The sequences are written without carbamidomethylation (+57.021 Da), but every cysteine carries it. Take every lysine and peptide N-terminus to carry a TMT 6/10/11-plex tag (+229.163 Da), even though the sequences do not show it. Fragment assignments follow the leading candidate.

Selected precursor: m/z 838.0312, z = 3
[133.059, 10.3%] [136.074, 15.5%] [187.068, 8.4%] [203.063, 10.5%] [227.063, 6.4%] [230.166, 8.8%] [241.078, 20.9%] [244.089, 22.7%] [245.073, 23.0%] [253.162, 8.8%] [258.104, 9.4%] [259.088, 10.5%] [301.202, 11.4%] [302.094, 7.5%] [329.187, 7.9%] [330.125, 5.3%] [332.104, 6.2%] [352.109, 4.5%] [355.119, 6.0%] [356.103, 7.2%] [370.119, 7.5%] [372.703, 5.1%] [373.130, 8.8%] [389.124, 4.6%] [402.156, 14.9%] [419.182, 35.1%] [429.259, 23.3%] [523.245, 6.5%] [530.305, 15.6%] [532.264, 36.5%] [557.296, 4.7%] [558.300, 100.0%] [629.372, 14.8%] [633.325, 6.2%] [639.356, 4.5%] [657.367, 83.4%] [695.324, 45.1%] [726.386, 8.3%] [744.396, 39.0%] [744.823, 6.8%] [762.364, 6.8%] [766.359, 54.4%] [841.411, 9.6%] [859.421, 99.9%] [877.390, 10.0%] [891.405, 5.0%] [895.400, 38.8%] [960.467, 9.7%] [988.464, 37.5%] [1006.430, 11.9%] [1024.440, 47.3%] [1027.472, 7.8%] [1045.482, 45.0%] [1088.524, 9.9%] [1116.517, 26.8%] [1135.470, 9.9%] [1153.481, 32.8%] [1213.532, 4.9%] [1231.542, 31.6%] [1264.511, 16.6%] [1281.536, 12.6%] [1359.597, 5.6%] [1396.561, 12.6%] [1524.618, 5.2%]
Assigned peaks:
m/z 558.300: b3
m/z 859.421: b6
m/z 657.367: b4
m/z 766.359: y6
m/z 1024.440: y8
m/z 695.324: y5
m/z 1045.482: b8
m/z 744.396: b5
m/z 895.400: y7
m/z 988.464: b7
m/z 532.264: y4
m/z 419.182: y3
m/z 1153.481: y9
m/z 1231.542: b10
m/z 1116.517: b9
m/z 429.259: b2
m/z 245.073: y2-18
m/z 244.089: internal-DQ
m/z 241.078: internal-EE-18
m/z 1264.511: y10-17
m/z 530.305: a3
m/z 136.074: imm Y
m/z 402.156: y3-17
m/z 629.372: a4
m/z 1281.536: y10
m/z 1396.561: y11
m/z 1006.430: y8-18
m/z 301.202: b1
m/z 259.088: internal-EE
m/z 203.063: internal-SD
m/z 877.390: y7-18
m/z 1088.524: a9
m/z 1135.470: y9-18
m/z 960.467: a7
m/z 841.411: b6-18
m/z 258.104: internal-QE
m/z 373.130: internal-DQE
m/z 230.166: whole tag
m/z 187.068: internal-EG
m/z 726.386: b5-18
m/z 1027.472: b8-18
m/z 302.094: internal-DEG
m/z 332.104: internal-SDE
m/z 355.119: internal-DQE-18
m/z 1359.597: b11
m/z 330.125: internal-EEA
m/z 1524.618: y13
m/z 1213.532: b10-18
m/z 389.124: internal-SDEG
m/z 639.356: b4-18
Rank 1: AQEVSDEGADQEEEAYLRED
Conf.: confident
PTMs: only the fixed ones; Chemical formula: C100[13C]4H159N26[15N]O45; Precursor error: -14.7 ppm; Intensity explained: 92%; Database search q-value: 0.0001; From protein: Diablo IAP-binding mitochondrial protein (Diablo, Q9JIQ3); Position in protein: 218-237

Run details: Material from Mus musculus was analysed. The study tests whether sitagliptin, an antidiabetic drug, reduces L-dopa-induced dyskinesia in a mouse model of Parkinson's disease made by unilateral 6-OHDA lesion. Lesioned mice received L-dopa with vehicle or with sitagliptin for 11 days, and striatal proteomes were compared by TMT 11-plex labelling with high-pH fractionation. Conditions of this sample: run type: fraction series; material: striatum; mixed conditions: vehicle + L-dopa and sitagliptin + L-dopa; fraction: fraction 01. Proteolysis was carried out with trypsin. Instrument: Orbitrap Exploris 240; fragmentation: HCD.